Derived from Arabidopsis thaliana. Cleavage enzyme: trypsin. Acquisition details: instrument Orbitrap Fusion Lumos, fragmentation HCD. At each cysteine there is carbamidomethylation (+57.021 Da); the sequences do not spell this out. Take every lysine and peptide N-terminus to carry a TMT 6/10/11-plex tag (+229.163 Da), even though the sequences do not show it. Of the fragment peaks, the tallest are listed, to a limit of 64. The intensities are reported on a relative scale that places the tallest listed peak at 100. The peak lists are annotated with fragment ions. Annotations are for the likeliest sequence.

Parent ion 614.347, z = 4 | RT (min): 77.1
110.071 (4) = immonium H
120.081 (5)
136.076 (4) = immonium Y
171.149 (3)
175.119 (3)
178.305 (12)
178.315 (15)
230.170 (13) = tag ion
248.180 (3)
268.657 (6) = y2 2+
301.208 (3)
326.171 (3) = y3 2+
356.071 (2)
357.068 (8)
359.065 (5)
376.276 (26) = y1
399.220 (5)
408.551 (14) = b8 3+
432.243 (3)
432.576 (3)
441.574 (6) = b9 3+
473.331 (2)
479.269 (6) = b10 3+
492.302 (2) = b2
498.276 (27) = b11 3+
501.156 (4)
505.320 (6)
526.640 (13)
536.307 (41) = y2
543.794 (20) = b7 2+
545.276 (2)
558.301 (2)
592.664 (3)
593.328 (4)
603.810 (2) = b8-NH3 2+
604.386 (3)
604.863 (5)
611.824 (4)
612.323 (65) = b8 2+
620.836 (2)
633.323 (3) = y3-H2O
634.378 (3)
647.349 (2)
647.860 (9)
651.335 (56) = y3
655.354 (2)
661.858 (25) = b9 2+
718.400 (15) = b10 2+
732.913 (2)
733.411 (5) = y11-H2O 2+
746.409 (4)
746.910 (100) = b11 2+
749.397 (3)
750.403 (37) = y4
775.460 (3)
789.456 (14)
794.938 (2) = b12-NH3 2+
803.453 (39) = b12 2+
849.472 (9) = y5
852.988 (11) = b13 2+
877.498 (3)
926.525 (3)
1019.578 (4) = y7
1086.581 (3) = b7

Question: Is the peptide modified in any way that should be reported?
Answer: None.

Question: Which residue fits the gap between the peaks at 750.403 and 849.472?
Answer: With a residue mass of 99.068, valine (V) matches the gap of 99.069.

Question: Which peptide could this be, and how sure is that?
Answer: {"YVPRPEDHVLGIVVDCK": "99%"}

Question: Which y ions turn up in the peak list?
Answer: y1, y2, y3, y4, y5 and y7.

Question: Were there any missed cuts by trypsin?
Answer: No missed cleavages.